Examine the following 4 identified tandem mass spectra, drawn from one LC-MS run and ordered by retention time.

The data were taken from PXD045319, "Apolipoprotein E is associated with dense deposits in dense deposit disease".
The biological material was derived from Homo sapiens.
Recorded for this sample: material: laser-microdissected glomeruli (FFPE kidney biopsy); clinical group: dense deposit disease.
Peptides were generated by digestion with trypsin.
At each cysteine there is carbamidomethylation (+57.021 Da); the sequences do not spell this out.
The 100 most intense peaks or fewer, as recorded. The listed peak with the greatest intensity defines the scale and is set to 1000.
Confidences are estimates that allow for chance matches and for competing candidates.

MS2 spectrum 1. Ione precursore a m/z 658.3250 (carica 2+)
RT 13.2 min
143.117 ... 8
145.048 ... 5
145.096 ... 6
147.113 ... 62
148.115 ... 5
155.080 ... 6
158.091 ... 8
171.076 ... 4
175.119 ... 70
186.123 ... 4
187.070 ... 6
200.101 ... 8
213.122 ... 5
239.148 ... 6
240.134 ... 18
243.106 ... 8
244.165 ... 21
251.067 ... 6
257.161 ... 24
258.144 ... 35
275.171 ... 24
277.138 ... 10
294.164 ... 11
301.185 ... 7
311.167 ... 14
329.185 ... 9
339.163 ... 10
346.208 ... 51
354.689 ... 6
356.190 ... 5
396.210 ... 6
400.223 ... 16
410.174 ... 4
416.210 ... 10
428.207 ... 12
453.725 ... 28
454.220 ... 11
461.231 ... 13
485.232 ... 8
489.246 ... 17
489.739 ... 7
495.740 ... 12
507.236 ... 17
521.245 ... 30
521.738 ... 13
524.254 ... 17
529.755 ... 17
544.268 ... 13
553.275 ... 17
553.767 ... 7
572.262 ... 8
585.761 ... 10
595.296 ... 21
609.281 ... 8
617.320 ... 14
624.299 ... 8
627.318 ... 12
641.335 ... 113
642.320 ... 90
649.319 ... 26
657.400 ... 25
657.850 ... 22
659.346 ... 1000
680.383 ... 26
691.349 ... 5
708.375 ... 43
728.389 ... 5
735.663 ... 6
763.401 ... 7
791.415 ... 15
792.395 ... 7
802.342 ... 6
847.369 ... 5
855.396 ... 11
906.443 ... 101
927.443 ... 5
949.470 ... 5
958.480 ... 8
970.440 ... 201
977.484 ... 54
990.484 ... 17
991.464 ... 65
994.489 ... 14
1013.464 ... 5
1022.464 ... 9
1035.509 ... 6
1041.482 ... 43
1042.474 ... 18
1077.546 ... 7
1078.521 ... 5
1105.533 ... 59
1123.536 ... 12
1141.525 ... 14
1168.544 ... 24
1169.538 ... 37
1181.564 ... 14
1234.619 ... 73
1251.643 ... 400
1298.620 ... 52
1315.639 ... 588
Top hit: HRTEALM[Oxidation]DAQK
Estimated probability: 0.99
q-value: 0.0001
Peaks accounted for: 147.113 y1; 148.115 y1 iso1; 257.161 y2-H2O; 258.144 y2-NH3; 275.171 y2; 277.138 b2-NH3; 294.164 b2; 329.185 y3-NH3; 346.208 y3; 354.689 b6^2; 428.207 b7^2; 461.231 y4; 507.236 b4-NH3; 521.245 b9^2; 524.254 b4; 544.268 y5-CH4SO; 595.296 b5; 649.319 parent-H2O^2; 680.383 a6; 691.349 b6-NH3; 708.375 b6; 728.389 y7-CH4SO; 791.415 b7-CH4SO; 792.395 y7; 855.396 b7; 906.443 b8-CH4SO; 958.480 y9-CH4SO; 970.440 b8; 977.484 b9-CH4SO; 1022.464 y9; 1041.482 b9; 1105.533 b10-CH4SO; 1169.538 b10; 1315.639 parent

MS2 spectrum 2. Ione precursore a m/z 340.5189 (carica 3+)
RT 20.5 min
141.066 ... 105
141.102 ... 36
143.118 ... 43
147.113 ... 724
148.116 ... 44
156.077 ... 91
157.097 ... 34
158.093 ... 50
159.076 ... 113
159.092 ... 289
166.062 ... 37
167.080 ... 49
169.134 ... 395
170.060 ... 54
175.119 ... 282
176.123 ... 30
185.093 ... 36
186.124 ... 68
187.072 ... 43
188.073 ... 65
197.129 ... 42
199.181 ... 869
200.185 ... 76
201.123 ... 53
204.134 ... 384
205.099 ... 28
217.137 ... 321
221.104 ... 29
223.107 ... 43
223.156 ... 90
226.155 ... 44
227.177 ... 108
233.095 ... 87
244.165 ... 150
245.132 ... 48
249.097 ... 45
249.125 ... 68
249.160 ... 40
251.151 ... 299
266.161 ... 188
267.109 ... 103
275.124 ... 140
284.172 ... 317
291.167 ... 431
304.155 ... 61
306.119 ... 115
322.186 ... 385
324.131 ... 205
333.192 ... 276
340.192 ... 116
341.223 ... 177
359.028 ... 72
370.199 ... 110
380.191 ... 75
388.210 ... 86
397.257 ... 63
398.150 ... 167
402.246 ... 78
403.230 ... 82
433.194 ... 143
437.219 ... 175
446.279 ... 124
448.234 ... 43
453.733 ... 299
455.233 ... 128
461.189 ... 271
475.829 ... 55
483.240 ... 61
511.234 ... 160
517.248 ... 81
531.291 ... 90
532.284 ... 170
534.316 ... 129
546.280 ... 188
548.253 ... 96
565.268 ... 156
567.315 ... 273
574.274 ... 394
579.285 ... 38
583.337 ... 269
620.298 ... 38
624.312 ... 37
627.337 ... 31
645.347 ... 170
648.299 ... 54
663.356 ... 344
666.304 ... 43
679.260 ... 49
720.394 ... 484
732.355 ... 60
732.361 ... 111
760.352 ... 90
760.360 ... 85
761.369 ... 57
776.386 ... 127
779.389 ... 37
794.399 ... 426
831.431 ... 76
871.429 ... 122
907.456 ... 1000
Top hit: LGEHHLWK
Estimated probability: 0.99
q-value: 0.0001
Peaks accounted for: 143.118 a2; 147.113 y1; 148.116 y1 iso1; 159.092 Imm-W; 306.119 internal-GEH-H2O; 324.131 internal-GEH; 333.192 y2; 388.210 internal-HHL; 437.219 b4; 446.279 y3; 453.733 y7^2; 461.189 internal-GEHH; 546.280 a5; 574.274 b5; 583.337 y4; 720.394 y5; 831.431 y6-H2O
Apparently also in the isolation window: ILMEHIHK (3+), giving 227.177 b2; 284.172 y2; 397.257 y3; 534.316 y4; 663.356 y5; 794.399 y6

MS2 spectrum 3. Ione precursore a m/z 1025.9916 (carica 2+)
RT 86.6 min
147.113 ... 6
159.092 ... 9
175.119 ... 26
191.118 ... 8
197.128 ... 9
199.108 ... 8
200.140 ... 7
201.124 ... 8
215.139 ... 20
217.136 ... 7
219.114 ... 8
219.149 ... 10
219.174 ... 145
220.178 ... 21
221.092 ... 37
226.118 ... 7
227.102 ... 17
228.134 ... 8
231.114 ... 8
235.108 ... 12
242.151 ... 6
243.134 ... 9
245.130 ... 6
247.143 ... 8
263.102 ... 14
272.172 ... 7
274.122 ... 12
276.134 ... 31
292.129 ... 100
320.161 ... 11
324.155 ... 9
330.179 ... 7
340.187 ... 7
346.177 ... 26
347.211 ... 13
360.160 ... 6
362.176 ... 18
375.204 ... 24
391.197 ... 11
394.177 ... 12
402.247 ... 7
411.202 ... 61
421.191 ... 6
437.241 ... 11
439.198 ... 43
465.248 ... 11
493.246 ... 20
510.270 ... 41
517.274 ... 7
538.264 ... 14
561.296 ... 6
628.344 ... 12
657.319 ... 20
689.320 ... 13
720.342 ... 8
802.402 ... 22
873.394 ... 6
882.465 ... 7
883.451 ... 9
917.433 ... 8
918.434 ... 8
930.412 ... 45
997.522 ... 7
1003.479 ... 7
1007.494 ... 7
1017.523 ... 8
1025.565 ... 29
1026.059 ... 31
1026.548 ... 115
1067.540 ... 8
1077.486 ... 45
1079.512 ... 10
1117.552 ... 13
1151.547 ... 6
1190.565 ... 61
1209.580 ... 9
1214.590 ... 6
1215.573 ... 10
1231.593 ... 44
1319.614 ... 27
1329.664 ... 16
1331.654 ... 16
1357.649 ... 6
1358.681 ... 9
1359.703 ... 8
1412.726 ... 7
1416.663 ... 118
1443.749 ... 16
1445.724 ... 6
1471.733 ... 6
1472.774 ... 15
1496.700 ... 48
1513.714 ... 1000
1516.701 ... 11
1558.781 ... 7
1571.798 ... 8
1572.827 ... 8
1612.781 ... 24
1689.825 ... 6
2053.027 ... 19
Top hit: YGAFVPPELFGSEFFMGR
Estimated probability: 0.99
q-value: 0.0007
Peaks accounted for: 175.119 y1; 191.118 internal-AF-CO; 197.128 internal-VP; 199.108 internal-PE-CO; 215.139 internal-EL-CO; 219.114 internal-AF; 219.149 internal-FV-CO; 221.092 b2; 227.102 internal-PE; 243.134 internal-EL; 247.143 internal-FV; 276.134 internal-GAF; 292.129 b3; 324.155 internal-PPE; 340.187 internal-PEL; 375.204 internal-GAFV; 411.202 a4; 421.191 b4-H2O; 437.241 internal-PPEL; 439.198 b4; 510.270 a5; 538.264 b5; 657.319 y5; 873.394 y7; 930.412 y8; 1077.486 y9; 1190.565 y10; 1319.614 y11; 1416.663 y12; 1496.700 y13-NH3; 1513.714 y13; 1612.781 y14

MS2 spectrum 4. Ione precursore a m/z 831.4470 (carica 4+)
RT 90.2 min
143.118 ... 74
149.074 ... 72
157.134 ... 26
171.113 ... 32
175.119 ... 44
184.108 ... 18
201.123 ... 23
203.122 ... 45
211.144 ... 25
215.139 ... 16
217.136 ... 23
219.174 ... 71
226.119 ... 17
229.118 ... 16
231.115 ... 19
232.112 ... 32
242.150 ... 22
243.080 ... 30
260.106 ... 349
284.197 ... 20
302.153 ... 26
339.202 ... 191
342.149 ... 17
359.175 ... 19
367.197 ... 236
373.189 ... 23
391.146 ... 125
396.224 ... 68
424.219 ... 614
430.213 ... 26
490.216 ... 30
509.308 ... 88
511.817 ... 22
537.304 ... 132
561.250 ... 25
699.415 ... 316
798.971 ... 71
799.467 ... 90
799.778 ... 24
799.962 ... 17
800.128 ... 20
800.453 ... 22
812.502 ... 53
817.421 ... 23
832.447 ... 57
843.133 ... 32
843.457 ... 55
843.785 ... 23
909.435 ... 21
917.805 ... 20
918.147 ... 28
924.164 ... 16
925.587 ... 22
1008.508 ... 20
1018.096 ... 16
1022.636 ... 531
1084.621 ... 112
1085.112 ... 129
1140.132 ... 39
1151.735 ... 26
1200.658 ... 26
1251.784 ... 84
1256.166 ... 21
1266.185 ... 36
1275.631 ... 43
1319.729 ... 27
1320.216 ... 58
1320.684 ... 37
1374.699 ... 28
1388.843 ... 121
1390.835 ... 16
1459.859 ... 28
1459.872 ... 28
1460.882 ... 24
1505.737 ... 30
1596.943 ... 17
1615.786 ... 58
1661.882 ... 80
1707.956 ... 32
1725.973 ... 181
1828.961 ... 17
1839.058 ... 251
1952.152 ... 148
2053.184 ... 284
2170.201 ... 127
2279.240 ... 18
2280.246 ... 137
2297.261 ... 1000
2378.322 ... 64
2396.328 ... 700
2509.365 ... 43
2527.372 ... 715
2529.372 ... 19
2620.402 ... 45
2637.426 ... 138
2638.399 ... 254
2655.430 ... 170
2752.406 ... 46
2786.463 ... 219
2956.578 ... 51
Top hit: [Gln->pyro-Glu]-QAALGIMQMVEDTLIEHAHTKPLLPSQLVR
Estimated probability: 0.99
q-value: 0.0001
Peaks accounted for: 143.118 internal-LG-CO; 171.113 internal-LG; 175.119 y1; 201.123 internal-VE-CO; 203.122 internal-MV-CO; 211.144 internal-PL; 215.139 internal-TL; 226.119 a3; 229.118 internal-VE; 231.115 internal-MV; 232.112 internal-MQ-CO; 242.150 internal-QL; 260.106 internal-MQ; 284.197 internal-LGI; 302.153 internal-GIM; 339.202 a4; 359.175 internal-QMV; 367.197 b4; 373.189 internal-IMQ; 391.146 internal-MQM; 396.224 a5; 424.219 b5; 430.213 internal-GIMQ; 490.216 internal-MQMV; 509.308 a6; 511.817 y9^2; 537.304 b6; 699.415 y6; 798.971 y14^2; 799.467 y14^2 iso1; 799.962 y14^2 iso2; 812.502 y7; 843.133 y22^3; 909.435 b9-H2O; 925.587 y8; 1008.508 b10-H2O; 1018.096 y18-H2O^2; 1022.636 y9; 1084.621 y19^2; 1140.132 y20-H2O^2; 1251.784 y11; 1388.843 y12; 1459.872 y13; 1460.882 y13 iso1; 1596.943 y14; 1661.882 parent^2; 1707.956 y15-H2O; 1725.973 y15; 1839.058 y16; 1952.152 y17; 2053.184 y18; 2279.240 y20-H2O; 2280.246 y20-NH3; 2297.261 y20; 2378.322 y21-H2O; 2396.328 y21; 2509.365 y22-H2O; 2527.372 y22; 2637.426 y23-H2O; 2638.399 y23-NH3; 2655.430 y23; 2786.463 y24; 2956.578 y26